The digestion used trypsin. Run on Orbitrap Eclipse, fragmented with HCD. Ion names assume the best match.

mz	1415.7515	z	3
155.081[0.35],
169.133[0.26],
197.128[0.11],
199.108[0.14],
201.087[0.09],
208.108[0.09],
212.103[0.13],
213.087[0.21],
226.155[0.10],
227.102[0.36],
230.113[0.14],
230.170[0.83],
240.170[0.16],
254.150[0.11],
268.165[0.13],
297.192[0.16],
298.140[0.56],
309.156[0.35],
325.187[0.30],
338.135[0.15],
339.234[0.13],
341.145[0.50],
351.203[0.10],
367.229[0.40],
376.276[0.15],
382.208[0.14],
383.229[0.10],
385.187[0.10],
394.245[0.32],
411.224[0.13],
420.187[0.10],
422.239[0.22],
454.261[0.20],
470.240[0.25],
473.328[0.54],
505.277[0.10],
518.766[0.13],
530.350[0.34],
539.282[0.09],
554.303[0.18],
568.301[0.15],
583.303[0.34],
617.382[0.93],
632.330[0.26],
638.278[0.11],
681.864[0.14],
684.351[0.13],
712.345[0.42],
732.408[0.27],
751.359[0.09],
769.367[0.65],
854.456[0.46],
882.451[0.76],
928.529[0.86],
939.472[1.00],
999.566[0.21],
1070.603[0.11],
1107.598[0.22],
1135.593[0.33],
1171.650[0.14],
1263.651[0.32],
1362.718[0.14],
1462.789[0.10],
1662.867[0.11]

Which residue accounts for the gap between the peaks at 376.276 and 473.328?
gap=97.052; residue=proline (P); residue mass=97.053

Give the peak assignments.
155.081,internal-GP
169.133,internal-PV-CO
197.128,internal-PV
199.108,internal-PE-CO
201.087,internal-AE
212.103,internal-GPG
213.087,internal-PD
227.102,internal-PE
230.170,intact tag
254.150,internal-GPV
268.165,internal-LGP
298.140,internal-PEA
309.156,internal-PGPG
325.187,internal-PVQ
339.234,a1
341.145,internal-PDQ
367.229,b1
376.276,y1
382.208,internal-GPVQ
385.187,b5(2+)
411.224,internal-AEIP
422.239,internal-PGPGI
454.261,b2
470.240,b7(2+)
473.328,y2
518.766,b8(2+)
530.350,y3
539.282,internal-PEALQ
568.301,b9(2+)
583.303,b3
617.382,y4
632.330,b10(2+)
638.278,internal-PDQPEA
681.864,b11(2+)
684.351,a4
712.345,b4
732.408,y5
751.359,b5-H2O
769.367,b5
854.456,a6
882.451,b6
928.529,y7
939.472,b7
999.566,y8
1070.603,y9
1107.598,a9
1135.593,b9
1171.650,y10
1263.651,b10
1362.718,b11

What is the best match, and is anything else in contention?
(+229.16)-HSEEGLGPVQVVAEIPDQPEALQPGPGITAAPVDSGPK(+229.16) [near certain]

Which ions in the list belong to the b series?
b1, b2, b3, b4, b5, b6, b7, b8, b9, b10 and b11.

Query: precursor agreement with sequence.
Using the theoretical m/z of 1415.7530, one obtains an error of -1.0 ppm.

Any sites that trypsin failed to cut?
Missed sites: 0.

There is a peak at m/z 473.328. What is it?
Peak m/z 473.328 -> y2: the last 2 residues (PK), charge 1+.